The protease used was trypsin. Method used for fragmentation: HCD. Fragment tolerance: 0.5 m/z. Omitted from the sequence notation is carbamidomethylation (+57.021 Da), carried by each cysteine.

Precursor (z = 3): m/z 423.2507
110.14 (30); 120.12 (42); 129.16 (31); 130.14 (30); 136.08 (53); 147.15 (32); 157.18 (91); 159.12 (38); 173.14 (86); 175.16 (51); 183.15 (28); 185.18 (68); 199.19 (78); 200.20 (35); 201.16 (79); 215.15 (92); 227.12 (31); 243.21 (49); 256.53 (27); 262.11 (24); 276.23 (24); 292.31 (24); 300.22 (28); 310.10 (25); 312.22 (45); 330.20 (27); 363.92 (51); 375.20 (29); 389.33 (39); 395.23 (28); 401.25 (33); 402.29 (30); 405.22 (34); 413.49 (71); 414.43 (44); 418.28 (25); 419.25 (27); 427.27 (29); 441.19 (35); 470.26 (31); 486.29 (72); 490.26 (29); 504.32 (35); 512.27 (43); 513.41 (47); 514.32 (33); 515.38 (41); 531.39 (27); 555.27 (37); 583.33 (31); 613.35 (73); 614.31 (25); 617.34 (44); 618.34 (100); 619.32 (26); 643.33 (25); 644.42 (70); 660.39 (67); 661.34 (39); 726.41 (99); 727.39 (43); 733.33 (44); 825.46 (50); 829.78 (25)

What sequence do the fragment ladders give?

The uncharged mass of the precursor at m/z 423.2507 (3+) is 1266.730 Da.

Reading the y ions from the C-terminus, with water plus a proton (19.018) as the start:
y1 175.16: +156.14 = R
y2 262.11: +86.95 = S
y3 375.20: +113.09 = L/I
y4 512.27: +137.07 = H
y5 613.35: +101.08 = T
y6 726.41: +113.06 = L/I
y7 825.46: +99.05 = V
The gap from the last y ion to the whole peptide (MH+) is 442.28, which corresponds to a gap (residues unknown)

What the steps support is (442.28 Da)VLTHLSR; they leave the rest open. Read L as L or I.

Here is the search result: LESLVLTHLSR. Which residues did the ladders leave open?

The gap of 442.28 is LESL, calculated 442.243.
Its calculated mass is 1266.730 Da, and the precursor gives 1266.730.

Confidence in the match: 99%
Matched peaks:
y1: 175.16
y2: 262.11
y3: 375.20
y4: 512.27
y5: 613.35
y6: 726.41
y6²⁺: 363.92
y7: 825.46
y7²⁺: 413.49
y8²⁺: 470.26
y9²⁺: 513.41
b3: 330.20
a2: 215.15
b2 or y6³⁺: 243.21
imm H: 110.14
y5 iso1: 614.31
y6 iso1: 727.39